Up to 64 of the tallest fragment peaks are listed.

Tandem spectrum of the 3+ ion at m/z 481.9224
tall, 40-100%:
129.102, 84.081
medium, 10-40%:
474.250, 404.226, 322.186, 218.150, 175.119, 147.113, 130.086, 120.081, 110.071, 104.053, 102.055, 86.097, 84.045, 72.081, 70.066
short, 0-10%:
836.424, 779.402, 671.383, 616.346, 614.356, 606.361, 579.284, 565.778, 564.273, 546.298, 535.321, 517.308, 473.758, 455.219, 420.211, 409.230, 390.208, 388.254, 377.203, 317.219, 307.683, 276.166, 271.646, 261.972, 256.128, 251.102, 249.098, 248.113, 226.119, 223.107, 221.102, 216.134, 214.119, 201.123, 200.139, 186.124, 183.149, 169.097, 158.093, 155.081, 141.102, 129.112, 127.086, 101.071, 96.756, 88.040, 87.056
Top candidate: MKQHQANAFAVAK (prob. 0.99)
Formula: C63H102N20O17S; Intensity explained: 63%; Bond coverage: 6 of 12; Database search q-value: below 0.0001; Protein match: cystathionine gamma-lyase (TRIADDRAFT_36312, B3S3W7); Observed mass: 1442.745 Da; Residues the ladder does not order: M1-N7
Assigned peaks:
| m/z | ion |
|---|---|
| 72.081 | V immonium |
| 84.045 | Q-17 immonium |
| 84.081 | K-17 immonium |
| 87.056 | N immonium |
| 101.071 | Q immonium |
| 104.053 | M immonium |
| 110.071 | H immonium |
| 120.081 | F immonium |
| 129.102 | y1-18 |
| 130.086 | y1-17 |
| 147.113 | y1 |
| 200.139 | y2-18 |
| 201.123 | y2-17 |
| 218.150 | y2 |
| 317.219 | y3 |
| 388.254 | y4 |
| 455.219 | b8(2+) |
| 535.321 | y5 |
| 564.273 | b10(2+) |
| 606.361 | y6 |

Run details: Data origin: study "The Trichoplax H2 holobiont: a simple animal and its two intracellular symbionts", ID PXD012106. Biological source: Trichoplax sp. H2. Proteins were digested with trypsin. Mass spectrometer: Q Exactive. Fragmentation method: HCD.